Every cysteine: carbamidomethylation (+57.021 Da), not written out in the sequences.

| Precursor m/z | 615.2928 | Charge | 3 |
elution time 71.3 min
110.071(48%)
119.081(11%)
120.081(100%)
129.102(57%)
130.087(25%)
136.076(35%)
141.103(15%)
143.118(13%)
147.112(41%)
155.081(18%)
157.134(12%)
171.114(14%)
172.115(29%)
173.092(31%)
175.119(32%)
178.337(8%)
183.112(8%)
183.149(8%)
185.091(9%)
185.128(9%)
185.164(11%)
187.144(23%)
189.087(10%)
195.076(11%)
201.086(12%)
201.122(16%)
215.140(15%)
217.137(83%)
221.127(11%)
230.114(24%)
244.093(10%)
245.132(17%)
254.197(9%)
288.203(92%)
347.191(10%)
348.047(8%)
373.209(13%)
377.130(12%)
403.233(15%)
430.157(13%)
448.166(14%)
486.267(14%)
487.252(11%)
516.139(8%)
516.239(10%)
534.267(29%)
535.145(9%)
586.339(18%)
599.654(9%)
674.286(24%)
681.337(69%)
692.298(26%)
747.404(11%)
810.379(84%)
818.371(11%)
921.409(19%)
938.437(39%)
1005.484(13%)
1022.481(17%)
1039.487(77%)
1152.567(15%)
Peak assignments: F immonium (120.081) | int AI-CO (157.134) | y1 (175.119) | int LS-H2O (183.112) | int AI (185.128) | int IT-CO (187.144) | int LS (201.122) | int IT (215.140) | a2 (217.137) | int TQ (230.114) | b2 (245.132) | y2 (288.203) | int SSSD (377.130) | y3 (403.233) | y4 (534.267) | b7-H2O (674.286) | y5 (681.337) | b7 (692.298) | y6 (810.379) | y7-NH3 (921.409) | y7 (938.437) | y8 (1039.487) | y9 (1152.567)
Best match: MLSSSDAITQEFMDLR, toss-up; alternatively MISSSDAITQEFMDLR, toss-up
Mass alone cannot separate the I and L versions.

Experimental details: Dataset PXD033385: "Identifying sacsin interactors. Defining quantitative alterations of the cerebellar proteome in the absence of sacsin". Species in the dataset: Homo sapiens and Mus musculus. The sample: strain: C57BL/6; material: cerebellum; genotype: wild type; extract: whole tissue lysate (8 M urea); method: Orbitrap Exploris 480. Proteins were subjected to digestion with trypsin. Fragmentation = HCD.